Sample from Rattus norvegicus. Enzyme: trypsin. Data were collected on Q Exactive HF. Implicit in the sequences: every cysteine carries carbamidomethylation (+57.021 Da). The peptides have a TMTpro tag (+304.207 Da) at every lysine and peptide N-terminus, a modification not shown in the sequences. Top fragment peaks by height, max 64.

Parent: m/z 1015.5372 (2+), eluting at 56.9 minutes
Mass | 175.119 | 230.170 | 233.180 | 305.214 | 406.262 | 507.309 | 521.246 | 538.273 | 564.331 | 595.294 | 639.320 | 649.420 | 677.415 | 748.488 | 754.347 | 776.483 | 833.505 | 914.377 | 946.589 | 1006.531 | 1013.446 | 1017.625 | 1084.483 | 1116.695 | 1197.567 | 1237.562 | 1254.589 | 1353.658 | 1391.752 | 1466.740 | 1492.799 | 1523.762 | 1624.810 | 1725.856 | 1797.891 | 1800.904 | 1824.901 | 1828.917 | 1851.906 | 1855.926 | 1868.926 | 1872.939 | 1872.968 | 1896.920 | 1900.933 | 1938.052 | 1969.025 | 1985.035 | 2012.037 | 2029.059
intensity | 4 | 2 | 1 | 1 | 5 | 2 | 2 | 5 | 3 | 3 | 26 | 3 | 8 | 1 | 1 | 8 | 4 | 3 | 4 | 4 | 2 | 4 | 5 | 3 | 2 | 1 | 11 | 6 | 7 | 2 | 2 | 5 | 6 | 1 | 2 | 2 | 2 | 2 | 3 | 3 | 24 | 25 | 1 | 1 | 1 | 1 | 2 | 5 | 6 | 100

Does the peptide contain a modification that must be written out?
Negative.

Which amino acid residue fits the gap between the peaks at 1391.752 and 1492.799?
The spacing of 101.047 matches threonine (T), whose residue mass is 101.048.

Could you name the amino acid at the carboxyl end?
Arginine, symbol R.

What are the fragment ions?
y1 (175.119), y4 (538.273), y5 (639.320), y6 (754.347), y7 (914.377), y8 (1013.446), y9 (1084.483), y10 (1197.567), y11 (1254.589), y12 (1353.658), y13 (1466.740), y14 (1523.762), y15 (1624.810), b1 (406.262), b2 (507.309), b3 (564.331), b4 (677.415), b5 (776.483), b6 (833.505), b7 (946.589), b8 (1017.625), b9 (1116.695), b11 (1391.752), b12 (1492.799), y4-NH3 (521.246), y11-NH3 (1237.562), a4 (649.420), a5 (748.488), parent-H2O^2 (1006.531), tag ion (305.214)

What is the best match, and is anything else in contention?
1) TTGLVGLAVCDTPHER	99%

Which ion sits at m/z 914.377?
Ion: y7. m/z: 914.377. Corresponds to the last 7 residues (CDTPHER), charge 1+.

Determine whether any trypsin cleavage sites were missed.
It has none.

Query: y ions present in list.
y1, y4, y5, y6, y7, y8, y9, y10, y11, y12, y13, y14 and y15.

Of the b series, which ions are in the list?
b1, b2, b3, b4, b5, b6, b7, b8, b9, b11 and b12.